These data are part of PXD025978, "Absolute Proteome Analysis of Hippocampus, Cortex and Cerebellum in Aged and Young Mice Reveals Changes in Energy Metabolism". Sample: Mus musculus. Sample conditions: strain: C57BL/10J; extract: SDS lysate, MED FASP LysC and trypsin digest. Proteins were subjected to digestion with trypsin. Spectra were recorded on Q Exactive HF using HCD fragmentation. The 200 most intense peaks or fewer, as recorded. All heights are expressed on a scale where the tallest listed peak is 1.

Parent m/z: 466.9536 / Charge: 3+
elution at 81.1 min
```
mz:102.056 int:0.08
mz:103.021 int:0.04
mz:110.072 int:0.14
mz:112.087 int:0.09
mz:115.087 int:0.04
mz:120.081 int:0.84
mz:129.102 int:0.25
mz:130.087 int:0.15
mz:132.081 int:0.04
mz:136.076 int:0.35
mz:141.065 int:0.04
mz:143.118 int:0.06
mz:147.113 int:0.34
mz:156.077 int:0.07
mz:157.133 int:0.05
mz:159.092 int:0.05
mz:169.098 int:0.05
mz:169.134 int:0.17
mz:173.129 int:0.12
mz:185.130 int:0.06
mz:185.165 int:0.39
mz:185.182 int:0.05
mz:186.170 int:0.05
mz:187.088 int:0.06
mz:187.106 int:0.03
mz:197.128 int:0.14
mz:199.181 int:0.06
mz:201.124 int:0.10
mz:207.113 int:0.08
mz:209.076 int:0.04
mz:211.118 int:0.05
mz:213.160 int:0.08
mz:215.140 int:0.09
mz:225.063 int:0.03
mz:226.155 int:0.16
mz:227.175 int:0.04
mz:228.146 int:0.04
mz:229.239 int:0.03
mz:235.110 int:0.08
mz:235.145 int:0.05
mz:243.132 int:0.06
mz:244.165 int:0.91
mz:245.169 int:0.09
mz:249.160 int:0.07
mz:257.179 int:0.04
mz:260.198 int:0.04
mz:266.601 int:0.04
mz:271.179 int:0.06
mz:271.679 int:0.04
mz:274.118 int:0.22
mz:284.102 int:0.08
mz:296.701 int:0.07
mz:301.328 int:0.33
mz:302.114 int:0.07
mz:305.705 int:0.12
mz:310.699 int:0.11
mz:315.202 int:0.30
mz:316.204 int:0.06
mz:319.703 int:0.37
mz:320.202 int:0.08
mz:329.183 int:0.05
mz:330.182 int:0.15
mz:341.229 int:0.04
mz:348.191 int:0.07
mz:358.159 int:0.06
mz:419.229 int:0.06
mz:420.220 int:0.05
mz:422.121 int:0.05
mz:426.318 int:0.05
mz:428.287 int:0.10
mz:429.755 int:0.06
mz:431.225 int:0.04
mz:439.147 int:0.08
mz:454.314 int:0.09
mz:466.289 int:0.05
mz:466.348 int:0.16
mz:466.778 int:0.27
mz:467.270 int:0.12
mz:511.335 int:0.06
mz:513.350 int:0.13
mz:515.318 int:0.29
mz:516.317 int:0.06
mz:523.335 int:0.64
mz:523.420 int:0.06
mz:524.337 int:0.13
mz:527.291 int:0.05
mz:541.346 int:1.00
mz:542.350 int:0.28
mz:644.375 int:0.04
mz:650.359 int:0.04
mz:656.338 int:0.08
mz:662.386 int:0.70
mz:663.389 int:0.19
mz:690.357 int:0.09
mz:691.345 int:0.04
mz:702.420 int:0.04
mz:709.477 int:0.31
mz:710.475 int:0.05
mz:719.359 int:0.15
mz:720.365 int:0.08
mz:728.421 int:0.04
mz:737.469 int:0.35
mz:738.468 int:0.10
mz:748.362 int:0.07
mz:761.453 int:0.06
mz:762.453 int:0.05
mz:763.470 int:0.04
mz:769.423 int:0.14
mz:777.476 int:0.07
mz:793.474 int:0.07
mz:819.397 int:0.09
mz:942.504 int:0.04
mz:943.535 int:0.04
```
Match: ARLLSPVFSIAPK, probability 0.99
Chemical formula: C66H111N17O16
Calculated monoisotopic mass: 1397.8395 Da
Intensity explained: 66%
Bonds covered: 11 of 12
Protein: MAM domain-containing glycosylphosphatidylinositol anchor protein 2 (Mdga2, P60755)
Protein's organism: Mus musculus
Interpreted peaks: 541.35 [b5], 244.17 [y2], 120.08 [F immonium], 662.39 [y6], 523.34 [b5-H2O], 319.70 [b6 2+], 737.47 [b7], 147.11 [y1], 709.48 [a7], 315.20 [y3], 515.32 [y5], 542.35 [b5 isotope], 129.10 [y1-H2O], 663.39 [y6 isotope], 169.13 [PV-CO internal], 226.16 [y2-H2O], 130.09 [y1-NH3], 330.18 [FSI-H2O internal], 197.13 [PV internal], 524.34 [b5-H2O isotope], 513.35 [a5], 173.13 [LS-CO internal], 310.70 [b6-H2O 2+], 428.29 [y4], 201.12 [LS internal], 738.47 [b7 isotope], 454.31 [b4], 245.17 [y2 isotope], 112.09 [R-NH3 immonium], 320.20 [b6 2+ isotope], 235.11 [FS internal], 207.11 [FS-CO internal], 348.19 [FSI internal], 249.16 [y5-H2O 2+], 516.32 [y5 isotope], 185.13 [IA internal], 761.45 [y7], 199.18 [LL-CO internal], 316.20 [y3 isotope], 271.18 [b5 2+], 419.23 [FSIA internal], 429.76 [y8 2+], 710.48 [a7 isotope], 169.10 [AP internal], 157.13 [IA-CO internal], 426.32 [a4], 211.12 [b2-NH3], 762.45 [y7 isotope], 644.38 [y6-H2O], 228.15 [b2], 431.23 [SPVF internal], 227.18 [LL internal], 271.68 [b5 2+ isotope], 341.23 [b3]